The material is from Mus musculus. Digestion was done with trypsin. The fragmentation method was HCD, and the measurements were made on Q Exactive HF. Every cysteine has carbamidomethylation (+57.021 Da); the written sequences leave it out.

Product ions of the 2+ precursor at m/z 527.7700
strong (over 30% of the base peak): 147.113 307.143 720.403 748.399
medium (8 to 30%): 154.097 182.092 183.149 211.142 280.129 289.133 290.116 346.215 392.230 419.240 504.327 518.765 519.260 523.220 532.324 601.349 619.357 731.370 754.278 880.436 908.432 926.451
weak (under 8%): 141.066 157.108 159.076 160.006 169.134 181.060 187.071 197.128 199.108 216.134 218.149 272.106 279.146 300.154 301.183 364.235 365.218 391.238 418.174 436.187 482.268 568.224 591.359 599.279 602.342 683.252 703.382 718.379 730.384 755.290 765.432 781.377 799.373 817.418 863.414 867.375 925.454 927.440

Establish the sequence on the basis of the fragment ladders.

Precursor at m/z 527.7700 and 2+, hence neutral mass 1053.525 Da.

Series: y; read from: C-terminus; start: water plus a proton (19.018):
y1 147.113: +128.095 = K
y2 307.143: +160.030 = C(+57.02)
y3 436.187: +129.044 = E
y4 523.220: +87.033 = S
y6 799.373: +276.153 = a gap that fits L/I + Y (order open)
Remainder from the last y ion to MH+: 255.16 = a gap that fits R + V (order open)

Beginning at a proton (1.007), read the b ions from the N-terminus:
b? 419.240: +418.233 = an unresolved gap
b? 532.324: +113.084 = L/I
b? 619.357: +87.033 = S
b? 748.399: +129.042 = E
b? 908.432: +160.033 = C(+57.02)
What is left from the last b ion to MH+ less water: 128.09 = K

From b 419.240, y 799.373 and the neutral mass: 163.07 = Y

Combined: [255.16]YLSECK. These steps give only the mass of each gap. L stands for leucine or isoleucine, which have the same mass.

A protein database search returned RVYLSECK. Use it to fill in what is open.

- RV: calculated 255.170, observed 255.16
The peptide's calculated mass is 1053.528 Da.

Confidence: 0.99
Matched peaks: y1 147.113; y2-H2O 289.133; y2-NH3 290.116; y2 307.143; y3-H2O 418.174; b3 419.240; y3 436.187; a4 504.327; precursor-H2O^2 518.765; precursor-NH3^2 519.260; y4 523.220; b4 532.324; a5 591.359; b5-H2O 601.349; b5 619.357; a6 720.403; b6-H2O 730.384; b6-NH3 731.370; b6 748.399; y6 799.373; a7 880.436; b7 908.432